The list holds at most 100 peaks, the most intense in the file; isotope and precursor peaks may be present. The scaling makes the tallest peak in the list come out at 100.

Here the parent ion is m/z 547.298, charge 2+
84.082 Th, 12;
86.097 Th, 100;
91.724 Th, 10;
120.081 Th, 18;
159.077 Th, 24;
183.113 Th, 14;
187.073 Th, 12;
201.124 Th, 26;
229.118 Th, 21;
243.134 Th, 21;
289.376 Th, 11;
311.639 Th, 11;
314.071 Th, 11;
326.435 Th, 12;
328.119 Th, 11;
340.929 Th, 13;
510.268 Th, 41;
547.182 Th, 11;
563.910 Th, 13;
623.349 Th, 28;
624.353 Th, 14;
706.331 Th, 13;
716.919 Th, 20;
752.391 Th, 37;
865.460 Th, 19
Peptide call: no peptide assigned
Neutral mass: 1092.581 Da

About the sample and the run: The sample derives from Plasmodium berghei anka. On-bead reduction (DTE), alkylation (iodoacetamide) and overnight trypsin digestion in urea/ammonium bicarbonate, C18 desalting; nanoLC (Easy nLC 1000, 25 cm C18, 90 min) on Q Exactive HF, data-dependent HCD top 20. Sample details: strain: ANKA; extract: immunoprecipitation (on-bead digest). MS instrument: Q Exactive HF.